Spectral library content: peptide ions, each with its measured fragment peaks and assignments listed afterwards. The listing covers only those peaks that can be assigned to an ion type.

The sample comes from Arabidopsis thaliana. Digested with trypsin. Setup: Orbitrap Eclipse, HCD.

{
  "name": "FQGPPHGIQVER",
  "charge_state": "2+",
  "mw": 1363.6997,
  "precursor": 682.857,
  "peaks": {"1089.5825": [90.8, "y10"], "1032.5607": [27.4, "y9"], "935.5082": [100.0, "y8"], "838.4534": [40.6, "y7"], "701.3936": [83.3, "y6"], "600.8110": [28.7, "y11-NH3++"], "545.2944": [85.7, "y10++"], "516.7809": [92.6, "y9++"], "333.1568": [18.8, "b3"], "276.1341": [31.5, "b2"], "259.1083": [19.5, "b2-NH3"], "175.1187": [48.1, "y1"], "155.0813": [30.9, "int GP"], "127.0863": [32.8, "int GP-CO"], "120.0801": [53.1, "F immonium"]}
}
ID confidence: very strong